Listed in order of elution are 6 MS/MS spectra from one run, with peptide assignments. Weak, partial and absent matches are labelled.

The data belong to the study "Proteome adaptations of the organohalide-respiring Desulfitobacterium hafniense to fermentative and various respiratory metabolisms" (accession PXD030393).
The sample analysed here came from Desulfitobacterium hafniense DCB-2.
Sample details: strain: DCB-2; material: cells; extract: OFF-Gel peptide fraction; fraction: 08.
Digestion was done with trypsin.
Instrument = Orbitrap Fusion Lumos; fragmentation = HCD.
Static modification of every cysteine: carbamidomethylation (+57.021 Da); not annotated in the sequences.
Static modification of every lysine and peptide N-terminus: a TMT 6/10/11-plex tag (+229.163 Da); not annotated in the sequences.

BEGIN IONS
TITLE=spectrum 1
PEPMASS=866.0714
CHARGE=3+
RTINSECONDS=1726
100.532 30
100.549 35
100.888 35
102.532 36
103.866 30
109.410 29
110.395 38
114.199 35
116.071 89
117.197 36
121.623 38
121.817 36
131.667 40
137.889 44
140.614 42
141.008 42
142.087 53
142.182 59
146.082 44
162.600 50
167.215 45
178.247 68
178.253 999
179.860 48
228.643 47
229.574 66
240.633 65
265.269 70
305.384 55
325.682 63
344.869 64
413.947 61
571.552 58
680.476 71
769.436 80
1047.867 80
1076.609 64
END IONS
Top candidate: unknown

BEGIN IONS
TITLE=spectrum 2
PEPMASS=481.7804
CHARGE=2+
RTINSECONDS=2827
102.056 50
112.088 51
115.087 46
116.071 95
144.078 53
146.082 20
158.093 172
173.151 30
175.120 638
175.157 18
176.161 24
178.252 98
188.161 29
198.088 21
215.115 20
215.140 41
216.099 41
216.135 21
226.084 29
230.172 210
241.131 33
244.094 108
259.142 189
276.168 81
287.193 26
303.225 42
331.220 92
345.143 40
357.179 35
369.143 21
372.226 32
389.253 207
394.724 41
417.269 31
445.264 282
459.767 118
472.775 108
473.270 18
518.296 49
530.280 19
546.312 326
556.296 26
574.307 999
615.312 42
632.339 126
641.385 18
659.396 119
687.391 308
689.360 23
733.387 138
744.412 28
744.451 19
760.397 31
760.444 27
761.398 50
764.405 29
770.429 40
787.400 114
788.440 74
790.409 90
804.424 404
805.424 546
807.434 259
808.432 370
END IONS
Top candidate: unidentified

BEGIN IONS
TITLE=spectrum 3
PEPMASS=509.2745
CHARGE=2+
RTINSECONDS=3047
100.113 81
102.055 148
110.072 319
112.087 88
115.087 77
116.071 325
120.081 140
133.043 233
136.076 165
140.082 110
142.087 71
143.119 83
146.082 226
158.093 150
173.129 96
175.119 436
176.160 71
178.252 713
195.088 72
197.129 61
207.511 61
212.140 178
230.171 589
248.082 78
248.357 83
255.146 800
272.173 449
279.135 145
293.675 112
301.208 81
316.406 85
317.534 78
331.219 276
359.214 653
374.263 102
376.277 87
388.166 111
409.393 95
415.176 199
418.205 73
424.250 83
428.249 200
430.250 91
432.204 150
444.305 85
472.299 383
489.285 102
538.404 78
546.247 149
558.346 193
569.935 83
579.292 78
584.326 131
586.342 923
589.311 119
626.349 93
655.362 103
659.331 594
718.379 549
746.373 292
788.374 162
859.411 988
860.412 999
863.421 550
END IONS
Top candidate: TTGPCPR
Confidence in the match: 0.50
Fragment ions: 112.087 is immonium R-NH3 | 133.043 is immonium C(cam) | 158.093 is y1-NH3 | 175.119 is y1 | 230.171 is cleaved tag | 255.146 is y2-NH3 | 272.173 is y2 | 331.219 is b1 | 415.176 is y3-NH3 | 432.204 is y3 | 489.285 is b3 | 558.346 is a4 | 586.342 is b4 | 718.379 is a5 | 746.373 is b5

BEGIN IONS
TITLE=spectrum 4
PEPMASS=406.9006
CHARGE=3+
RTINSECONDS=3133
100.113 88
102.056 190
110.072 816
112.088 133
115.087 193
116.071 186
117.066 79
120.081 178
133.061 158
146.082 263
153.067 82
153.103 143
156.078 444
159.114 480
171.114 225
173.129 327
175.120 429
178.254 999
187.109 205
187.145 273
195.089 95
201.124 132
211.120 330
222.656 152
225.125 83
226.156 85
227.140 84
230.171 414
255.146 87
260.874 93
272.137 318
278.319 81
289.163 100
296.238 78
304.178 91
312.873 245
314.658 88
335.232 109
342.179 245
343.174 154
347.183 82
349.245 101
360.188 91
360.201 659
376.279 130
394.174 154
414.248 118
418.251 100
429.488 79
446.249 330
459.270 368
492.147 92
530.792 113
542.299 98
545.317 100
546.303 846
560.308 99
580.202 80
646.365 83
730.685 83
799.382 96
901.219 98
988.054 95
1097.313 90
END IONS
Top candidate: no confident match

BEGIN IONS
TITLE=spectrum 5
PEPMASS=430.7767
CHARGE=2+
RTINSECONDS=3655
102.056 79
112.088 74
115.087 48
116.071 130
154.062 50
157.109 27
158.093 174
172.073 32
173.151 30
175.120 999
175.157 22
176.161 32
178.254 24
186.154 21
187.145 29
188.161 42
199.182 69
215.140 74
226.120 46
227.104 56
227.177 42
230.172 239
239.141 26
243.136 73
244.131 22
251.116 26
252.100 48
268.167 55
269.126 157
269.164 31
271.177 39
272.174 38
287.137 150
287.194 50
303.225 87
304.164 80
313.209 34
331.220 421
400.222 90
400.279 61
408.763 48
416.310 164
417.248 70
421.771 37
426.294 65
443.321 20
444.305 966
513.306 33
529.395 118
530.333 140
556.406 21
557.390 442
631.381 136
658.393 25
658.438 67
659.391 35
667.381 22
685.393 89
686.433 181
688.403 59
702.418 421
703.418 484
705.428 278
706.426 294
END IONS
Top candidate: unassigned

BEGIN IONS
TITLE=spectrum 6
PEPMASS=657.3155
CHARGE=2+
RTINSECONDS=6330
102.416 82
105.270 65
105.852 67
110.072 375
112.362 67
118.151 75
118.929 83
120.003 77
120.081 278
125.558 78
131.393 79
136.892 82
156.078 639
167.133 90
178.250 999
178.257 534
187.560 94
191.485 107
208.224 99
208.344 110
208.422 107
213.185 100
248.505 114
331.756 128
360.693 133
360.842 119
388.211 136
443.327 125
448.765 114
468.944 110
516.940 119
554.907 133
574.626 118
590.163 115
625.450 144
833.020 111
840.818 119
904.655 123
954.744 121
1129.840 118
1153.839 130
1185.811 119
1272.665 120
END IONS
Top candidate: not identified